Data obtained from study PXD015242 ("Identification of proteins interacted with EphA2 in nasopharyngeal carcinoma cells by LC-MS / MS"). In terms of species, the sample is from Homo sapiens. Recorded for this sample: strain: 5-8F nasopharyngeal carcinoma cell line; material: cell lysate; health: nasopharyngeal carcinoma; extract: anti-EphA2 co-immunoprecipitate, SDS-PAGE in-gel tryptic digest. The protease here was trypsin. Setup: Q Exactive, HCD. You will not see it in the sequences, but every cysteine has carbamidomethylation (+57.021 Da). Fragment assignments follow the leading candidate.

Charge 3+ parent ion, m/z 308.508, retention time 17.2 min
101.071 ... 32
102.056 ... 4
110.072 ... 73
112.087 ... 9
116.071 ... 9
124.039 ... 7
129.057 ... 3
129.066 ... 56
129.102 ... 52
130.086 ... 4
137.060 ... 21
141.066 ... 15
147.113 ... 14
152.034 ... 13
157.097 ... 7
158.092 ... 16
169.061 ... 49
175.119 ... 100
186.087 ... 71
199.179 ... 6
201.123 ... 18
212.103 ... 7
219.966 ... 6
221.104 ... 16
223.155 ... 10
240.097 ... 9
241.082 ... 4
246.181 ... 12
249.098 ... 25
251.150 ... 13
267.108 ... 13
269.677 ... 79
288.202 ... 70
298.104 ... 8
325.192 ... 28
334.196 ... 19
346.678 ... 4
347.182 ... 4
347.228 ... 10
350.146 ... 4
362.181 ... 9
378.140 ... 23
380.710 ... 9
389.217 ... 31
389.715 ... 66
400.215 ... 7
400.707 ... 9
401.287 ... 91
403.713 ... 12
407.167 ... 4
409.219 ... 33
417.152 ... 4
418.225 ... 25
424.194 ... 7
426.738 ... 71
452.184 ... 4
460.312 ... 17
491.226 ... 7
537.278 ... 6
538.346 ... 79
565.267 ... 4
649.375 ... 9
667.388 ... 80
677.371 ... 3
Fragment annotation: {"101.071": "a2", "102.056": "imm(E)", "110.072": "imm(H)", "112.087": "imm(R-NH3)", "129.066": "b2", "158.092": "y1-NH3", "175.119": "y1", "186.087": "internal-GQ", "223.155": "internal-HL-CO", "240.097": "b3-NH3", "249.098": "internal-EH-H2O", "251.150": "internal-HL", "267.108": "internal-EH", "269.677": "y4++", "288.202": "y2", "325.192": "y5-H2O++", "334.196": "y5++", "389.715": "y6-NH3++", "401.287": "y3", "418.225": "y7-NH3++", "426.738": "y7++", "538.346": "y4", "649.375": "y5-H2O", "667.388": "y5"}
Candidates:
* AGQEHLLR	99%
PTMs: none
Formula: C39H66N14O12
Calculated monoisotopic mass: 922.4985 Da
Intensity explained: 69%
Bonds covered: 7 of 7
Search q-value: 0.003
Observed mass: 922.502 Da
Order not fixed by the main ion series: none